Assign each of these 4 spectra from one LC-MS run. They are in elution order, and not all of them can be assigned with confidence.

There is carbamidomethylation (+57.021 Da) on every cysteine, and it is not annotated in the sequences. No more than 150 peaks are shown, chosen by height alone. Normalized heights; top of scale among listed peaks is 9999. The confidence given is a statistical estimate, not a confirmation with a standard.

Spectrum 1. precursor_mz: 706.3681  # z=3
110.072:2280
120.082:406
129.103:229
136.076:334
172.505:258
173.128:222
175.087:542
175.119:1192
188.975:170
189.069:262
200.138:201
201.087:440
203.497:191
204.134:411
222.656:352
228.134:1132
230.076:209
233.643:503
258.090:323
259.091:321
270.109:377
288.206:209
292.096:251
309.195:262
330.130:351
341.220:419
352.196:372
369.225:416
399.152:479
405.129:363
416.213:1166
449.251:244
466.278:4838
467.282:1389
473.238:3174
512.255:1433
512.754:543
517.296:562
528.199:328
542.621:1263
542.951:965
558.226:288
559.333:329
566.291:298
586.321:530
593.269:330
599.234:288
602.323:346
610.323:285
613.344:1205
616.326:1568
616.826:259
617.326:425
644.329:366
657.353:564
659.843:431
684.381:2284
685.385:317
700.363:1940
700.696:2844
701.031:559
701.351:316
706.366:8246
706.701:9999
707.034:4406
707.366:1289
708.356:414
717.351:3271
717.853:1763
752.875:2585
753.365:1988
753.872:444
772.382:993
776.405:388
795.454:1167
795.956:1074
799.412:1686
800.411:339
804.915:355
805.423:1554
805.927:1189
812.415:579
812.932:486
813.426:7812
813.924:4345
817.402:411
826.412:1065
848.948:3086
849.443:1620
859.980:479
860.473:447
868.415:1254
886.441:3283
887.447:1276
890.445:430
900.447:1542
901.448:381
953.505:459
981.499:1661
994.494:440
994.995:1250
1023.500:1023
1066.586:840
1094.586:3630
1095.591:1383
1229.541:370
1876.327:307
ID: [Carbamyl]-ADALGPDGKLLHSDAFPPPR
Confidence: secure, 99%
Matched peaks: 110.072 = imm H, 120.082 = imm F, 175.119 = y_1, 230.076 = b_2, 233.643 = y_4++, 270.109 = GPD internal, 352.196 = y_3-NH3, 369.225 = y_3, 449.251 = y_4-NH3, 466.278 = y_4, 467.282 = y_4 M+1, 512.255 = y_9++, 512.754 = y_9++ M+1, 613.344 = y_5, 616.326 = b_12++, 616.826 = b_12++ M+1, 659.843 = b_13++, 684.381 = y_6, 685.385 = y_6 M+1, 700.363 = prec-H2O+++, 700.696 = prec-NH3+++, 701.031 = prec-NH3+++ M+1, 706.366 = prec+++, 706.701 = prec+++ M+1, 707.034 = prec+++ M+2, 707.366 = prec+++ M+3, 708.356 = b_14-H2O++, 717.351 = b_14++, 717.853 = b_14++ M+1, 752.875 = b_15++, 799.412 = y_7, 800.411 = y_7 M+1, 817.402 = b_16-H2O++, 826.412 = b_16++, 868.415 = b_9, 886.441 = y_8, 887.447 = y_8 M+1, 953.505 = a_10, 981.499 = b_10, 1023.500 = y_9, 1066.586 = a_11, 1094.586 = b_11, 1095.591 = b_11 M+1

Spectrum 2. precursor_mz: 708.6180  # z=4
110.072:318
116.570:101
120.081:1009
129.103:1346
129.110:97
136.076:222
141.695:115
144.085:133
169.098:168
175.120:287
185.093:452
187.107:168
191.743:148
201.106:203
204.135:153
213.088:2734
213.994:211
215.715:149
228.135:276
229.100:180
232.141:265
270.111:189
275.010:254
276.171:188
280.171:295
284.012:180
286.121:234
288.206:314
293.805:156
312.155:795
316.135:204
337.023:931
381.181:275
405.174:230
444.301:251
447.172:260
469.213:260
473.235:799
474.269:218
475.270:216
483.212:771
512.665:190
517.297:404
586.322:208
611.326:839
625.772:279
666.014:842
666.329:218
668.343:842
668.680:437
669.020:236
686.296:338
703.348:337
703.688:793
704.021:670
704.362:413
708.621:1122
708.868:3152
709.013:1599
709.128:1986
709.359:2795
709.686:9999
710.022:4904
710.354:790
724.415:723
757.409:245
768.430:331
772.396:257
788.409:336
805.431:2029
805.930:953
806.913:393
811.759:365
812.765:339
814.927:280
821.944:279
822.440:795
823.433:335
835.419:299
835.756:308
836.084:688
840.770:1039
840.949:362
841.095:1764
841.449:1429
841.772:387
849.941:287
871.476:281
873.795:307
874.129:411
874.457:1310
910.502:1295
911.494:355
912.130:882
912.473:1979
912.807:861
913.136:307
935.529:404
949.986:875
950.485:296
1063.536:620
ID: PDVSATDFEKVDLTQFKWIHIEGR
Confidence: secure, 99%
Matched peaks: 110.072 = imm H, 120.081 = imm F, 175.120 = y_1, 185.093 = a_2, 213.088 = b_2, 232.141 = y_2, 312.155 = b_3, 381.181 = b_4-H2O, 474.269 = y_4, 611.326 = y_5, 686.296 = b_7, 703.348 = b_18+++, 703.688 = b_18+++ M+1, 704.021 = b_18+++ M+2, 704.362 = b_18+++ M+3, 708.621 = prec++++, 708.868 = prec++++ M+1, 724.415 = y_6, 811.759 = y_20+++, 821.944 = y_13++, 840.770 = y_21+++, 871.476 = y_14++, 873.795 = y_22+++, 874.129 = y_22+++ M+1, 910.502 = y_7, 912.130 = y_23+++, 935.529 = y_15++

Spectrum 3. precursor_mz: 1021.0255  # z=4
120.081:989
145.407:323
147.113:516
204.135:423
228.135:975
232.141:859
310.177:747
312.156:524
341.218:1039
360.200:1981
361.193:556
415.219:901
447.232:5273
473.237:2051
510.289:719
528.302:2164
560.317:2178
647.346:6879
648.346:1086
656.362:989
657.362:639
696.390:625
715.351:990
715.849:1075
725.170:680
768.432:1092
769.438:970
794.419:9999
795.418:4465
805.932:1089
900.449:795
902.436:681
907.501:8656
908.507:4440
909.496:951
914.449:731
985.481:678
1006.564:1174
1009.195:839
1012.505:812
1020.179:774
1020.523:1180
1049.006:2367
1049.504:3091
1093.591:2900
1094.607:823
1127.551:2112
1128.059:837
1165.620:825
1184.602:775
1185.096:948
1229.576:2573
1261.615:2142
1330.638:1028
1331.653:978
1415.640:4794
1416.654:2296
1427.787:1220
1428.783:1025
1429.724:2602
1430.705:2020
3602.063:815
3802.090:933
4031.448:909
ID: [Acetyl]-GPDGKLLHSDAFPPPRVVDTLGAGDTFNASVIFSLSQGR
Confidence: uncertain, 60%
Matched peaks: 120.081 = imm F, 232.141 = y_2, 360.200 = y_3, 415.219 = VVDT internal, 447.232 = y_4, 560.317 = y_5, 647.346 = y_6, 648.346 = y_6 M+1, 794.419 = y_7, 795.418 = y_7 M+1, 907.501 = y_8, 908.507 = y_8 M+1, 1006.564 = y_9

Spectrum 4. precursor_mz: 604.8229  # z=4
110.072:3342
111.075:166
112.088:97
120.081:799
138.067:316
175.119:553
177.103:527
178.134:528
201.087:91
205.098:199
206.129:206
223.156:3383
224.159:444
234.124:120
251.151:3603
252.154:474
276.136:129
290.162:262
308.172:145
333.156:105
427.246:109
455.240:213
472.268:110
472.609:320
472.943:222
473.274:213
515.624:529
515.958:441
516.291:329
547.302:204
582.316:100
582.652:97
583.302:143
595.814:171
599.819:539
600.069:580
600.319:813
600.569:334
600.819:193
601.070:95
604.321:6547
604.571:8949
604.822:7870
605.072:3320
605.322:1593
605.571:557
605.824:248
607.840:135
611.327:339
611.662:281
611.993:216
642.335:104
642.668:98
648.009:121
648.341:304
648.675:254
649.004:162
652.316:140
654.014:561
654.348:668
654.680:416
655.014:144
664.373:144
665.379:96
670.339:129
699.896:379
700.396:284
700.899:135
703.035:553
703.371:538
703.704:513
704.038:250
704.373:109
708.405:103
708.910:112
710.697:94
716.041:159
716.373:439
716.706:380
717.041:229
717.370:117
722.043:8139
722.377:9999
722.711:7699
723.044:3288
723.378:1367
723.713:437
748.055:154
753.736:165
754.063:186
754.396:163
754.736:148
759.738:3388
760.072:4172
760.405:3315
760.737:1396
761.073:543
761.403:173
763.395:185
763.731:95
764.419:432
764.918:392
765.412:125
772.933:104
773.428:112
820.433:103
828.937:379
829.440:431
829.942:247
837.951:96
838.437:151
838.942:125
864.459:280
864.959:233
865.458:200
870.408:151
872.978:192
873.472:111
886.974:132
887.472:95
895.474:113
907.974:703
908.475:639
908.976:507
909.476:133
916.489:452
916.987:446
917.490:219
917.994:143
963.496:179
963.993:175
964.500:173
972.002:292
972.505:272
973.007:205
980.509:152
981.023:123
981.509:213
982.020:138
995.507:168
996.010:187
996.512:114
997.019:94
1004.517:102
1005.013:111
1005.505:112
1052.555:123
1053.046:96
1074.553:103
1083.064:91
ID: HLGFQSAEEALRGLYGRVRKGA with an M+1 precursor
Confidence: probable, 85%
Matched peaks: 110.072 = imm H, 111.075 = imm H M+1, 112.088 = imm R-NH3, 120.081 = imm F, 223.156 = a_2, 224.159 = a_2 M+1, 251.151 = b_2, 252.154 = b_2 M+1, 290.162 = b_3-H2O, 308.172 = b_3, 333.156 = GFQ internal, 427.246 = a_4, 455.240 = b_4, 583.302 = b_5, 600.319 = prec-NH3++++, 600.569 = prec-NH3++++ M+1, 600.819 = prec-NH3++++ M+2, 601.070 = prec-NH3++++ M+3, 642.335 = a_6, 652.316 = b_6-H2O, 670.339 = b_6, 870.408 = b_8

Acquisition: The sample is from Homo sapiens. The spectra were recorded with HCD fragmentation.